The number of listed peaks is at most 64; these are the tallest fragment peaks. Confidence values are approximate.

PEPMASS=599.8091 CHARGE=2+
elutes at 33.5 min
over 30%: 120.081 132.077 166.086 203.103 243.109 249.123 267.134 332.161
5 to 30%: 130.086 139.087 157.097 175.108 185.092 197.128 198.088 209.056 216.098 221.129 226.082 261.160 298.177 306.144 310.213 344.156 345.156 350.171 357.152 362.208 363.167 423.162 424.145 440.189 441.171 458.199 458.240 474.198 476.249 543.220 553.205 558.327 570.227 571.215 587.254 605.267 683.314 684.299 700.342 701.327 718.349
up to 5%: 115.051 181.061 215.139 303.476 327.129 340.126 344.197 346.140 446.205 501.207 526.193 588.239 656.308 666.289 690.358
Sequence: NQNTFLLTTF
Match probability: 0.99
PTMs: none; Elemental formula: C55H83N13O17; Explained intensity: 71%; Measured neutral mass: 1197.604 Da; Order not shown by the fragments: N1-Q2, L7-T8
Marked peaks:
120.081	imm F
166.086	y1
175.108	int TT-CO
185.092	int TT-H2O
197.128	int LT-H2O
198.088	int NT-H2O
203.103	int TT
215.139	int LT
216.098	int NT
226.082	b2-NH3
243.109	b2
249.123	y2-H2O
261.160	int FL
267.134	y2
340.126	b3-NH3
344.156	int QNT
344.197	int TFL-H2O
345.156	int NTF-H2O
350.171	y3-H2O
357.152	b3
362.208	int TFL
363.167	int NTF
440.189	b4-H2O
441.171	b4-NH3
458.199	b4
476.249	int NTFL
587.254	b5-H2O
588.239	b5-NH3
605.267	b5
690.358	a6
700.342	b6-H2O
701.327	b6-NH3
718.349	b6

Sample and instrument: This one is from Homo sapiens. Sample details: material: sputum. The proteins were cleaved with trypsin. What were the spectra measured on? Q Exactive HF.